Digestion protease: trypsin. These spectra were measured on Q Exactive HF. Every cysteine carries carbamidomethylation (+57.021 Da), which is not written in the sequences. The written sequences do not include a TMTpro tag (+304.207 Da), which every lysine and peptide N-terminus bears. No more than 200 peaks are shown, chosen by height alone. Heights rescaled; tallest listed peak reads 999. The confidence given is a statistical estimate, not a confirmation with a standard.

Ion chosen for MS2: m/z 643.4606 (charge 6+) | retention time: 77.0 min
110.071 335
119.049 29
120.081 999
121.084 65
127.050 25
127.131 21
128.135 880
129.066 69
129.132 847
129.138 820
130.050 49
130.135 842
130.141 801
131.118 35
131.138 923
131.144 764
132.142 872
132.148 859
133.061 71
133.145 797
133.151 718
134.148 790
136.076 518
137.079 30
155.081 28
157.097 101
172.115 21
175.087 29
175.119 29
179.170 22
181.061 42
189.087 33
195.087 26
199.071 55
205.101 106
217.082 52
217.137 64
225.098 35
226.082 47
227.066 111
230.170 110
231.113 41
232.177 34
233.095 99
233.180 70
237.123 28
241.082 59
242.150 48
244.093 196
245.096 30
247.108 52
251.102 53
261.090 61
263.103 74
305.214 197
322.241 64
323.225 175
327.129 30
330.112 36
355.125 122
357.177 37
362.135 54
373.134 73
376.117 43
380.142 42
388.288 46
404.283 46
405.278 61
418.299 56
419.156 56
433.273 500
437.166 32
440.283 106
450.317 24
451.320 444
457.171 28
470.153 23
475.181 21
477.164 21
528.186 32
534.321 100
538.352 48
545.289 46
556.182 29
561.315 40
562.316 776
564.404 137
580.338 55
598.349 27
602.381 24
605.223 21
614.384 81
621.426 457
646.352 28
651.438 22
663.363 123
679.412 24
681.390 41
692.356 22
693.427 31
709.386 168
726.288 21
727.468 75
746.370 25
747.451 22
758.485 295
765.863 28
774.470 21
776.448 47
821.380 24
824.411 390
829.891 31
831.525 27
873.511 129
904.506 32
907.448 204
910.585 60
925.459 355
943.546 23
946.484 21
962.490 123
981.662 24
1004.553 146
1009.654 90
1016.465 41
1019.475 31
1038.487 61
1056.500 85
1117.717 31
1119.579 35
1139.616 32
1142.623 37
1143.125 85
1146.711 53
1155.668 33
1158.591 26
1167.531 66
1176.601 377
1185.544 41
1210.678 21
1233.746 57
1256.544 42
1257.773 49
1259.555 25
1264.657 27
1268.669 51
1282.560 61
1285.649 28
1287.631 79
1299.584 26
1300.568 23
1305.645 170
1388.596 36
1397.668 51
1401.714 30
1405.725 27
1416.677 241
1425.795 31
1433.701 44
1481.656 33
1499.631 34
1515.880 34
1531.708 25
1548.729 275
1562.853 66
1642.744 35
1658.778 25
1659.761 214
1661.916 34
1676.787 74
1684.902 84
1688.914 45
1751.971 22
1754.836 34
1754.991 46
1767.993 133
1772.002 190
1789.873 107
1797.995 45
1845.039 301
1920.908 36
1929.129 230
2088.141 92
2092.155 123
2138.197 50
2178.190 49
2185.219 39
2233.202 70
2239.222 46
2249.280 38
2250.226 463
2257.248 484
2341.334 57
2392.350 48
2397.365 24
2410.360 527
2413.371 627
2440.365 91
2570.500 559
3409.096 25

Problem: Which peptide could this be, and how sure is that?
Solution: {"QEFDTMEDQAGDYTMLQDQEGDMDHGLK": "99%"}

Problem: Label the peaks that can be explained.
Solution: 451.320 = y(1), 564.404 = y(2), 621.426 = y(3), 758.485 = y(4), 873.511 = y(5), 1004.553 = y(6), 1119.579 = y(7), 1176.601 = y(8), 1305.645 = y(9), 1433.701 = y(10), 1548.729 = y(11), 1676.787 = y(12), 1789.873 = y(13), 1920.908 = y(14), 433.273 = b(1), 562.316 = b(2), 709.386 = b(3), 824.411 = b(4), 925.459 = b(5), 1056.500 = b(6), 1185.544 = b(7), 1300.568 = b(8), 1158.591 = y(8)-H2O, 1287.631 = y(9)-H2O, 1416.677 = y(10)-NH3, 1531.708 = y(11)-NH3, 765.863 = y(11)-H2O(2+), 1658.778 = y(12)-H2O, 1659.761 = y(12)-NH3, 829.891 = y(12)-H2O(2+), 545.289 = b(2)-NH3, 692.356 = b(3)-NH3, 907.448 = b(5)-H2O, 1038.487 = b(6)-H2O, 1167.531 = b(7)-H2O, 1282.560 = b(8)-H2O, 1481.656 = b(10)-H2O, 405.278 = a(1), 534.321 = a(2), 681.390 = a(3), 129.066 = int. AG, 189.087 = int. DT-CO, 195.087 = int. HG, 199.071 = int. DT-H2O, 205.101 = int. TM-CO, 217.082 = int. DT, 233.095 = int. TM, 242.150 = int. LQ, 244.093 = int. DQ, 261.090 = int. ME, 263.103 = int. FD, 355.125 = int. EDQ-H2O, 357.177 = int. LQD, 362.135 = int. TME, 373.134 = int. EDQ, 376.117 = int. MED, 437.166 = int. GDYT, 477.164 = int. DTME, 110.071 = imm. H, 120.081 = imm. F, 136.076 = imm. Y, 305.214 = cleaved tag, 127.131 = reporter ion, 128.135 = reporter ion, 129.132 = reporter ion, 129.138 = reporter ion, 130.135 = reporter ion, 130.141 = reporter ion, 131.138 = reporter ion, 131.144 = reporter ion, 132.142 = reporter ion, 132.148 = reporter ion, 133.145 = reporter ion, 133.151 = reporter ion, 134.148 = reporter ion, 121.084 = imm. F iso1, 137.079 = imm. Y iso1, 245.096 = int. DQ iso1